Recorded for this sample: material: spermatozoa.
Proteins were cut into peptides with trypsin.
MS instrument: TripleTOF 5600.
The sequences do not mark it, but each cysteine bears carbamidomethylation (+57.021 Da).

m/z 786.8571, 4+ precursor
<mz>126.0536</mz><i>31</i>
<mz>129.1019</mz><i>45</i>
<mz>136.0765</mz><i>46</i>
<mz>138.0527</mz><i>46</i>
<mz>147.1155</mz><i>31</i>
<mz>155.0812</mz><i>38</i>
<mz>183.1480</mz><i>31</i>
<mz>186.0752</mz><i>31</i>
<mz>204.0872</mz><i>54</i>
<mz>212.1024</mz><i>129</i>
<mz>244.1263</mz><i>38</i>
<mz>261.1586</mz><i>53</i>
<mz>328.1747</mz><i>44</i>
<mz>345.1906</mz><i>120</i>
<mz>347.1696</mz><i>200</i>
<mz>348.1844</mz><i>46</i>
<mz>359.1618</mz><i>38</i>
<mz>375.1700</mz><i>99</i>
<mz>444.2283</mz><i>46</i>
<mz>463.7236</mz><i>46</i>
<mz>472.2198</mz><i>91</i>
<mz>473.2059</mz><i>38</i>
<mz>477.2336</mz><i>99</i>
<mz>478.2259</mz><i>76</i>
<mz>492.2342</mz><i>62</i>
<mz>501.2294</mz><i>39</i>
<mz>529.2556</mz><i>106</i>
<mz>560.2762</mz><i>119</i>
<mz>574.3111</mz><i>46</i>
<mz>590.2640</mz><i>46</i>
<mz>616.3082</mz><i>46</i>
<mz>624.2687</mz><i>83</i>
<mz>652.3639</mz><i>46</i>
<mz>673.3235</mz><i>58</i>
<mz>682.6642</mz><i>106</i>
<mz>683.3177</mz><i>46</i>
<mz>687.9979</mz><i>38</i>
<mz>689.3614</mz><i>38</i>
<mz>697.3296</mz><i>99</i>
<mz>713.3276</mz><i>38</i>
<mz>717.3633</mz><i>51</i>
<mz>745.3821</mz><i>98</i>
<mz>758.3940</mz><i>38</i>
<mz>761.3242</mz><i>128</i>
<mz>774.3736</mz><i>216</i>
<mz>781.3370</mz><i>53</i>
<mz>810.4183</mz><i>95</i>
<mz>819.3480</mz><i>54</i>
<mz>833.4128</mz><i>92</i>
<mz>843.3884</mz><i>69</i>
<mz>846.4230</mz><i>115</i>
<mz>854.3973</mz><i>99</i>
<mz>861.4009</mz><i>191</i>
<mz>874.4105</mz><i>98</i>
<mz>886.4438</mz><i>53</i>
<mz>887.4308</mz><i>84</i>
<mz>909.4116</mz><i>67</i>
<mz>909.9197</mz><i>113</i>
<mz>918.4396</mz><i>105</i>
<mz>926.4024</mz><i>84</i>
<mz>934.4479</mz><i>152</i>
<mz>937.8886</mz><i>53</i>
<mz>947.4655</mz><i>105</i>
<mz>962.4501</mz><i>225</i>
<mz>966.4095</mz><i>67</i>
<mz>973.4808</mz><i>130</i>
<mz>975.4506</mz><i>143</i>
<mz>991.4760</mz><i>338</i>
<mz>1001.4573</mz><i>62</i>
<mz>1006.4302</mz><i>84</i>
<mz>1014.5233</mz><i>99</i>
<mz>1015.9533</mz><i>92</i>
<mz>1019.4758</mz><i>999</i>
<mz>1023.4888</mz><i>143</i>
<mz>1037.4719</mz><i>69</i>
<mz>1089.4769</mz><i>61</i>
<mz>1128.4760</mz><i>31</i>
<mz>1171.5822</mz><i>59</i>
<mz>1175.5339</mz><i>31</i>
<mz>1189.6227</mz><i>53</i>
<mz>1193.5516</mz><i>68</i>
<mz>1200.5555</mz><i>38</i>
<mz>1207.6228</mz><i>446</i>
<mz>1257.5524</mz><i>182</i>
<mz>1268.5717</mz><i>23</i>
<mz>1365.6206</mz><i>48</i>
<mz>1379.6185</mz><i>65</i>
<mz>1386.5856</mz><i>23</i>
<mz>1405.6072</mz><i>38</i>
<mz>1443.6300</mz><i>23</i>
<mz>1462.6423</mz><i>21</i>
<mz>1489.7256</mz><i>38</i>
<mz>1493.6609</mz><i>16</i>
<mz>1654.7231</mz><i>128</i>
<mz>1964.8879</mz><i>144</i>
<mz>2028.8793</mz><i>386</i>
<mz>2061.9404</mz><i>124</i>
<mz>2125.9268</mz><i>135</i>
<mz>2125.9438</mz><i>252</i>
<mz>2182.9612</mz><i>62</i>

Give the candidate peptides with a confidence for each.
  TSRPSSTGSTGPPGGYPNGEGYYLHM[Oxidation]ESNK (prob. 0.99)

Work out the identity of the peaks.
| m/z | ion |
|---|---|
| 147.1155 | y1+ |
| 261.1586 | y2+ |
| 348.1844 | y3+ |
| 477.2336 | y4+ |
| 624.2687 | y5+ |
| 761.3242 | y6+ |
| 874.4105 | y7+ |
| 1037.4719 | y8+ |
| 1200.5555 | y9+ |
| 1257.5524 | y10+ |
| 1386.5856 | y11+ |
| 1443.6300 | y12+ |
| 1654.7231 | y14+ |
| 909.4116 | y15++ |
| 937.8886 | y16++ |
| 966.4095 | y17++ |
| 2028.8793 | y18+ |
| 2125.9268 | y19+ |
| 2182.9612 | y20+ |
| 345.1906 | b3+ |
| 616.3082 | b6+ |
| 717.3633 | b7+ |
| 774.3736 | b8+ |
| 861.4009 | b9+ |
| 962.4501 | b10+ |
| 1019.4758 | b11+ |
| 129.1019 | y1-H2O+ |
| 244.1263 | y2-NH3+ |
| 697.3296 | y6-CH4SO+ |
| 973.4808 | y8-CH4SO+ |
| 1379.6185 | y12-CH4SO+ |
| 1493.6609 | y13-CH4SO+ |
| 819.3480 | y14-NH3++ |
| 1964.8879 | y18-CH4SO+ |
| 1006.4302 | y18-NH3++ |
| 2061.9404 | y19-CH4SO+ |
| 843.3884 | b9-H2O+ |
| 1001.4573 | b11-H2O+ |
| 501.2294 | b11-H2O++ |
| 689.3614 | a7+ |
| 833.4128 | a9+ |
| 991.4760 | a11+ |
| 155.0812 | int(GP) |
| 212.1024 | int(PN) |
| 375.1700 | int(YPN) |
| 472.2198 | int(PPGGY) |
| 136.0765 | imm. Y |
| 909.9197 | y15++ isotope |

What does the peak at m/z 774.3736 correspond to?
The peak at m/z 774.3736 is assigned to b8+, which represents the first 8 residues (TSRPSSTG), charge 1+.

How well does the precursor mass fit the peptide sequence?
The calculated m/z equals 786.8545; accordingly, the error equals +3.3 ppm.